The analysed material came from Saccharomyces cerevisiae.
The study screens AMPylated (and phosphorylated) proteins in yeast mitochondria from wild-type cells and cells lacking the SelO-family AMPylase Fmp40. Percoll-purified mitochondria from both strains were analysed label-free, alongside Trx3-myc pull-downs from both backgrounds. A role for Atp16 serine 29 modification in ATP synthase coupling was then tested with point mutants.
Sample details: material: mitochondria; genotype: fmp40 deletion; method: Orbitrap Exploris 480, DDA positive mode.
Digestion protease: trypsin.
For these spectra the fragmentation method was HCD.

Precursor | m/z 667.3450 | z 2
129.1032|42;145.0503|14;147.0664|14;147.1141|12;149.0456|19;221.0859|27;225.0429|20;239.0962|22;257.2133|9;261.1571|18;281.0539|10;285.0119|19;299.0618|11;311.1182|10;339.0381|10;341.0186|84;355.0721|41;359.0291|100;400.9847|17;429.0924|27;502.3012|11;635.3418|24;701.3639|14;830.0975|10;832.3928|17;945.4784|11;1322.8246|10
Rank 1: KELM(ox)NAELQNK (confidence 90%)
Mods: oxidation on M4
Calculated mass: 1332.6708 Da
Error: +3.5 ppm
Share of listed intensity explained: 18%
Bonds covered: 4 of 10
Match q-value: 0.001
Protein: Lon protease homolog, mitochondrial (PIM1, P36775)
Position in protein: 478-488
Protein's organism: Saccharomyces cerevisiae
Neutral mass: 1332.675 Da
Labelled peaks: 147.11 y1, 261.16 y2, 502.30 y4, 832.39 b7, 945.48 b8, 129.10 y1-H2O